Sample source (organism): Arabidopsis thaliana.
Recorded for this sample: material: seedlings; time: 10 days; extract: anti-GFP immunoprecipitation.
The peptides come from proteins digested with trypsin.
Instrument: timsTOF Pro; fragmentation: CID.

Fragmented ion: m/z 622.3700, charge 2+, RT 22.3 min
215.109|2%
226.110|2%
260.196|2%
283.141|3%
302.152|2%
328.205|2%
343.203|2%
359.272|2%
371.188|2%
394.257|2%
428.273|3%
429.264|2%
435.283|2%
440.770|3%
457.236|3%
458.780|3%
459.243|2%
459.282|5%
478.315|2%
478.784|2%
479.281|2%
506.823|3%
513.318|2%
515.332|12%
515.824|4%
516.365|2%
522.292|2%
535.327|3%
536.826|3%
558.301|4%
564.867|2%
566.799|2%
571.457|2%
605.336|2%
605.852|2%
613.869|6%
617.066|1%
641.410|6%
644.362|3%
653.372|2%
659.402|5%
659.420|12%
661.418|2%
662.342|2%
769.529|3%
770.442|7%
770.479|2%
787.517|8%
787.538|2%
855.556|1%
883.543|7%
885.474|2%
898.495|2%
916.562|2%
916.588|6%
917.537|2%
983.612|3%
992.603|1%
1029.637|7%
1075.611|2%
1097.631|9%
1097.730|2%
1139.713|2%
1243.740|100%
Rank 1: DVLEKGKDVIK, 0.99
Modified residues: none | Theoretical neutral mass: 1242.7184 Da | Precursor error: +5.7 ppm | Precursor neutral mass: 1242.725 Da | Order taken from the database: G6-K7
Peaks accounted for: 1243.740 = prec, 515.332 = y9²⁺, 1097.631 = b10, 787.517 = y7, 770.442 = b7, 1029.637 = y9, 613.869 = prec-NH3²⁺, 641.410 = y6-H2O, 659.402 = y6, 457.236 = b4, 458.780 = y8²⁺, 359.272 = y3, 916.562 = y8, 394.257 = y7²⁺, 885.474 = b8, 260.196 = y2, 770.479 = y7-NH3, 564.867 = y10²⁺, 343.203 = internal KDV